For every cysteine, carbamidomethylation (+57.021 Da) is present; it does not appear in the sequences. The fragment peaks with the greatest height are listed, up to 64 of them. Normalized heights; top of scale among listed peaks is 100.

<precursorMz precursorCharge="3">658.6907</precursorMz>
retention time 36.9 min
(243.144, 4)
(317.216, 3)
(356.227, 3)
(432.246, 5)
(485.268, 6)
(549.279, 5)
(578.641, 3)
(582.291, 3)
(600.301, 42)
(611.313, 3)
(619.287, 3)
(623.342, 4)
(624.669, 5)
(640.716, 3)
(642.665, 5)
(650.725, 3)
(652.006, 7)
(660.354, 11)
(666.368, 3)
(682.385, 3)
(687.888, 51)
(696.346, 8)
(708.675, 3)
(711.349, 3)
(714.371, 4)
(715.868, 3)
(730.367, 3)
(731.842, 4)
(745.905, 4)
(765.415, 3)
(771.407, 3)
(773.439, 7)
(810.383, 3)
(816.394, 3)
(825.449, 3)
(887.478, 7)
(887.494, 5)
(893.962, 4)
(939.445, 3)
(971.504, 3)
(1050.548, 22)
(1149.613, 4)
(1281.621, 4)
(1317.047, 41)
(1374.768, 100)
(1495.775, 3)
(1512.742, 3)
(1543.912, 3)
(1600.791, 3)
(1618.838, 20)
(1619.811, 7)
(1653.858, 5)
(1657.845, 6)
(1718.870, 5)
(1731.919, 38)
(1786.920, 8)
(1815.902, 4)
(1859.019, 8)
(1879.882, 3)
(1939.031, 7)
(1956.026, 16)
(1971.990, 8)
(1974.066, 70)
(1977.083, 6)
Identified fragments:
317.216 y3
432.246 y4
660.354 y6
773.439 y7
887.478 y8
1050.548 y9
1149.613 y10
1374.768 y12
687.888 y12++
1618.838 y14
1731.919 y15
243.144 b2
356.227 b3
485.268 b4
600.301 b5
825.449 b7
1657.845 b14
582.291 b5-H2O
1974.066 precursor
Call: NKIEN(deam)PKVYNLDIN(deam)GLK
Conf.: 0.99
Precursor mass error: +1.7 ppm
Share of listed intensity explained: 63%
Measured neutral mass: 1973.050 Da
Stretches of unproven order: N1-K2, P6-K7, D12-I13, G15-K17

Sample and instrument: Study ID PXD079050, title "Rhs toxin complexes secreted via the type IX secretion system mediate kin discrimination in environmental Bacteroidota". Sample source (organism): Chryseobacterium nematophagum. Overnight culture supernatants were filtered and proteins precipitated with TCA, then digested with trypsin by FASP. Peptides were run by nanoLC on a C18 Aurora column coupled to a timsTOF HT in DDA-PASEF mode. Digestion of the proteins employed trypsin. Mass spectrometer: timsTOF HT.